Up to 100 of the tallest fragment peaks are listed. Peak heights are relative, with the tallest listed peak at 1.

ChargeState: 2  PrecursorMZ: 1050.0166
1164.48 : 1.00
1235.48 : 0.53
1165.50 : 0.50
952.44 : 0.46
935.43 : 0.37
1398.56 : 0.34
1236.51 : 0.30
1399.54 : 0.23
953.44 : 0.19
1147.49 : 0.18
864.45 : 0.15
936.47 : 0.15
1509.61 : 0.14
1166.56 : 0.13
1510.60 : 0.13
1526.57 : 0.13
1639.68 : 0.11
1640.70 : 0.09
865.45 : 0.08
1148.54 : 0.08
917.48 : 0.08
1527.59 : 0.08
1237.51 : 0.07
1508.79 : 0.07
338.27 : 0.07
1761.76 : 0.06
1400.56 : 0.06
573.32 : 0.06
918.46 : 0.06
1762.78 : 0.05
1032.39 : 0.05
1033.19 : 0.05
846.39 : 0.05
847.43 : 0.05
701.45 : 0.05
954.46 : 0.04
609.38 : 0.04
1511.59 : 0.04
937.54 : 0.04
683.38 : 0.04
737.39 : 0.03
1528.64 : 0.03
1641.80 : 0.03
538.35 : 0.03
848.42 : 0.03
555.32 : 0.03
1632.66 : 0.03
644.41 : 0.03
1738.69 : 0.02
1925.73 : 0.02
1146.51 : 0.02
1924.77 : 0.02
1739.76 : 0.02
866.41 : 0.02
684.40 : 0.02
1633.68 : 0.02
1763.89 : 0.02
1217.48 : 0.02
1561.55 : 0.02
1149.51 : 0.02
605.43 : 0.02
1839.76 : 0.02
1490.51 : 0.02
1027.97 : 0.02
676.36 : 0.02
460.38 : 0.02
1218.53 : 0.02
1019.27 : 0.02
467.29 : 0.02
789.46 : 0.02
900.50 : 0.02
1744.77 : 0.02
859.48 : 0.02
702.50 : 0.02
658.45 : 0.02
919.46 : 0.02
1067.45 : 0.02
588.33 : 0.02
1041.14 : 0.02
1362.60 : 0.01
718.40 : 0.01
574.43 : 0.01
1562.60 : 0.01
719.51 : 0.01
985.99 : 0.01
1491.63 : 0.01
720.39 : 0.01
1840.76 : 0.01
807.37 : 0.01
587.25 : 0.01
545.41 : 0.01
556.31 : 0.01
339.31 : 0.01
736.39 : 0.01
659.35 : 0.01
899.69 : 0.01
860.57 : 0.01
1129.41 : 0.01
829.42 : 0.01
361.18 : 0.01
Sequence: KMTVIQYAPDSQQAAEYR (prob. 99%)
Formula: C91H143N25O30S | Calculated mass: 2098.0153 Da | Error: +1.6 ppm | Explained intensity: 80% | Bonds covered: 13 of 17 | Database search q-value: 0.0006
Identified fragments: y10 1164.48 | y11 1235.48 | y10 13C 1165.50 | y8 952.44 | b8 935.43 | y12 1398.56 | y11 13C 1236.51 | y12 13C 1399.54 | y8 13C 953.44 | b10 1147.49 | b7 864.45 | b8 13C 936.47 | y13-NH3 1509.61 | y13-NH3 13C 1510.60 | y13 1526.57 | y14 1639.68 | y14 13C 1640.70 | b10 13C 1148.54 | b8-H2O 917.48 | y13 13C 1527.59 | y2 338.27 | b16 1761.76 | b5 573.32 | b16 13C 1762.78 | b9 1032.39 | b7-H2O 846.39 | b6 701.45 | b6-H2O 683.38 | y6 737.39 | y4 538.35 | b5-H2O 555.32 | b15 1632.66 | y15 1738.69 | b17 13C 1925.73 | y10-H2O 1146.51 | b17 1924.77 | y15 13C 1739.76 | b15 13C 1633.68 | b14 1561.55 | b6 13C 702.50 | b12 1362.60 | b5 13C 574.43 | b14 13C 1562.60

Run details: Enzymatic digestion was performed using trypsin. Precursors were fragmented using CID; instrument: LTQ Orbitrap. Fragment tolerance: 0.5 m/z.